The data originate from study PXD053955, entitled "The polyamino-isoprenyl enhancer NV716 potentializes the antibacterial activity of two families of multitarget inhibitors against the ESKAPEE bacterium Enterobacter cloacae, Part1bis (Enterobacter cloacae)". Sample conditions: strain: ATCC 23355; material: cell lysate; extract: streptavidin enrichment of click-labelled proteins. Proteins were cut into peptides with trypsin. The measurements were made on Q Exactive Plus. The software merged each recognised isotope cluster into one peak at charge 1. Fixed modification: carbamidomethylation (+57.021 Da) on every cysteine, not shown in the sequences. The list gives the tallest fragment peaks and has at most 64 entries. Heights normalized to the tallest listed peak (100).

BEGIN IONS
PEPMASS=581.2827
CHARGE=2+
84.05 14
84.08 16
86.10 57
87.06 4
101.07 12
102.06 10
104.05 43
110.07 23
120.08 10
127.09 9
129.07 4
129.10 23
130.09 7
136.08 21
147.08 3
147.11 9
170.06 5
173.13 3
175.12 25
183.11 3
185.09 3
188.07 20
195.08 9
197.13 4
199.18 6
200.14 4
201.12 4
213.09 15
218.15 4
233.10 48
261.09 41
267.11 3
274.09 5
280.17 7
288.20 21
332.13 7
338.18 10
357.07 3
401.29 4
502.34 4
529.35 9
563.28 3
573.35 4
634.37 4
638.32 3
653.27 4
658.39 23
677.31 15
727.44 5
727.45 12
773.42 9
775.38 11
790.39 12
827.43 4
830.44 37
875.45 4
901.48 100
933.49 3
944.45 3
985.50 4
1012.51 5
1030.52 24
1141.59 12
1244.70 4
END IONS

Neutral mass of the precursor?
1160.551 Da, obtained as 2 × (m/z − 1.00728).

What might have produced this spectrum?
1) MEAGDEQILR, confident, 99%

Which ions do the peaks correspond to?
ion	m/z
y1	175.12
y2	288.20
y3	401.29
y4	529.35
y5	658.39
y6	773.42
y7	830.44
y8	901.48
y9	1030.52
b2	261.09
b3	332.13
y9-H2O	1012.51
a2	233.10
int AG	129.07
imm E-H2O	84.05
imm L/I	86.10
imm Q	101.07
imm E	102.06
imm M	104.05

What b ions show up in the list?
b2 and b3.